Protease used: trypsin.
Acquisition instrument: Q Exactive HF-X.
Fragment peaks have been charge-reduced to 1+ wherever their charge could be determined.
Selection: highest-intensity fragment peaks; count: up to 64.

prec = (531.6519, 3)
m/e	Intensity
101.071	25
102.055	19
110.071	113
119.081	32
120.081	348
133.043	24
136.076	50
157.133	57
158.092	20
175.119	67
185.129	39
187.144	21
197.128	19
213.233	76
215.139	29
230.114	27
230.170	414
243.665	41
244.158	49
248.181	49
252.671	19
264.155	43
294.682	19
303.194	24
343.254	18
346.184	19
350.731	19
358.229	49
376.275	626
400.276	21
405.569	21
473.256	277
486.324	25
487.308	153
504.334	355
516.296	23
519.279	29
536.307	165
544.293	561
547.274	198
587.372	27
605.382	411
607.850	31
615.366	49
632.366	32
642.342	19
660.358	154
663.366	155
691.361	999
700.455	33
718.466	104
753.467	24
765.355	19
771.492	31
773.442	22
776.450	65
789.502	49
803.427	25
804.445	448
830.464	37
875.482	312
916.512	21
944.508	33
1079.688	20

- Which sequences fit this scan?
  {"[TMT6plex]-QDAFLALTQK[TMT6plex]": "99%"}

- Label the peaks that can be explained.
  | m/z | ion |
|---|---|
| 691.361 | b4 |
| 376.275 | y1 |
| 544.293 | b3 |
| 804.445 | b5 |
| 230.170 | tag ion |
| 605.382 | y3 |
| 504.334 | y2 |
| 120.081 | immonium F |
| 875.482 | b6 |
| 473.256 | b2 |
| 663.366 | a4 |
| 487.308 | y2-NH3 |
| 718.466 | y4 |
| 776.450 | a5 |
| 157.133 | internal-LA-CO |
| 358.229 | b1 |
| 789.502 | y5 |
| 244.158 | y2-NH3++ |
| 185.129 | internal-LA |
| 700.455 | y4-H2O |
| 771.492 | y5-H2O |
| 215.139 | internal-LT |
| 230.114 | internal-TQ |
| 587.372 | y3-H2O |
| 486.324 | y2-H2O |
| 101.071 | immonium Q |
| 303.194 | y3++ |
| 516.296 | a3 |
| 187.144 | internal-LT-CO |
| 252.671 | y2++ |
| 197.128 | internal-LT-H2O |
| 294.682 | y3-NH3++ |
| 350.731 | y4-H2O++ |

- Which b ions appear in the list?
  b1, b2, b3, b4, b5 and b6.

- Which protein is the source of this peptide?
  Leucine--tRNA ligase, mitochondrial (LARS2, Q15031), residues 420 to 429.

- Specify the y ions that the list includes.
  y1, y2, y3, y4 and y5.